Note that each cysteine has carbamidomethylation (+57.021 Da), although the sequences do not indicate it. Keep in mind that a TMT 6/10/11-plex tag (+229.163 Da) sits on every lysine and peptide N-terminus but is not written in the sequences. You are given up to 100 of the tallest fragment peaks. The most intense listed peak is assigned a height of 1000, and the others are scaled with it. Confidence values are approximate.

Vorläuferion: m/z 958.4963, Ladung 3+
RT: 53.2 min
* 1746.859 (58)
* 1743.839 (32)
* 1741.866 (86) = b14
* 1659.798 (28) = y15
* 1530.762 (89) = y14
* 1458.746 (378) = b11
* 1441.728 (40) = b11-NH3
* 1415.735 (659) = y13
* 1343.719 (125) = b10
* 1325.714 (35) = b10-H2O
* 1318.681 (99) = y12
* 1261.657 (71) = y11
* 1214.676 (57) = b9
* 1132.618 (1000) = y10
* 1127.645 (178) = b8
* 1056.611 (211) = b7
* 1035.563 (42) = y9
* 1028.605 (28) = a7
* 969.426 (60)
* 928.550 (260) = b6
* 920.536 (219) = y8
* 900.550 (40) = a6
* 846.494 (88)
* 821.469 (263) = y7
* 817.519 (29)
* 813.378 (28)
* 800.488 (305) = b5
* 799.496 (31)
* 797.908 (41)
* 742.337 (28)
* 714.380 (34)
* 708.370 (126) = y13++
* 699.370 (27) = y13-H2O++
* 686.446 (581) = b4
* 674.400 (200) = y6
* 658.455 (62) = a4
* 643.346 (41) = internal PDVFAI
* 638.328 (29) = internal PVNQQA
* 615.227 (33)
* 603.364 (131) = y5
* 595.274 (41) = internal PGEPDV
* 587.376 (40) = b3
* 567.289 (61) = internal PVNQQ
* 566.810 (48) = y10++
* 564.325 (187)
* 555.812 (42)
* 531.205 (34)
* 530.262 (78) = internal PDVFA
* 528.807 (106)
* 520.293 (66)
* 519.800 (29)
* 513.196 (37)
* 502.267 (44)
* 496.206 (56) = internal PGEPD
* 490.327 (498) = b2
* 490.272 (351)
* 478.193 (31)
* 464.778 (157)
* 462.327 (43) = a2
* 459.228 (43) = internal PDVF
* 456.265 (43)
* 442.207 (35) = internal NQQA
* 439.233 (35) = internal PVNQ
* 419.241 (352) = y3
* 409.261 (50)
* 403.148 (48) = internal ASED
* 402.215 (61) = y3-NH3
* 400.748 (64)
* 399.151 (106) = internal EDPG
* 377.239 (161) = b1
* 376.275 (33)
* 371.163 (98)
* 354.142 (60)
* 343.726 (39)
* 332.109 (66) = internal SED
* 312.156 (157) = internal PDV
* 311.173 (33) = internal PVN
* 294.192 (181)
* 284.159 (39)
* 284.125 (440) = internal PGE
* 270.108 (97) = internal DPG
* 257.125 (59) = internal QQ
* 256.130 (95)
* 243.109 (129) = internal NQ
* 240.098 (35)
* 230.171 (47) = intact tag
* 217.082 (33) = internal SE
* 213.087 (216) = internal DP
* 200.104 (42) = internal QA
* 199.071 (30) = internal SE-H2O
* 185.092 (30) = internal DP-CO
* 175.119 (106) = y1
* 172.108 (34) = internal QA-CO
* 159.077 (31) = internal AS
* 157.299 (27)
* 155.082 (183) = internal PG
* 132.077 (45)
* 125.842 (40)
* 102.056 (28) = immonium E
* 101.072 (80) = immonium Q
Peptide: FLPVNQQASEDPGEPDVFAIAPFR (confidence 0.99)
PTMs: only the fixed ones
Formula: C129[13C]4H198N31[15N]O39
Theoretical neutral mass: 2872.4598 Da
Bonds covered: 21 of 23
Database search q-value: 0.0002
Measured neutral mass: 2872.467 Da
Stretches of unproven order: I20-A21, P22-F23

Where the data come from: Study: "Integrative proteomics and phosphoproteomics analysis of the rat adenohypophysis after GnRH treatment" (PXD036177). The biological material was derived from Rattus norvegicus. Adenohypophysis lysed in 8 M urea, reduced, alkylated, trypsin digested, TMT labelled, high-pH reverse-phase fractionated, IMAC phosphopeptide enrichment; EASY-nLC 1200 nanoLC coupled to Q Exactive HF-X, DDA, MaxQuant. Sample details: material: adenohypophysis; multiplexed conditions: negative control and GnRH (gonadorelin) treated. Cleaved with trypsin. Spectra were acquired by HCD fragmentation.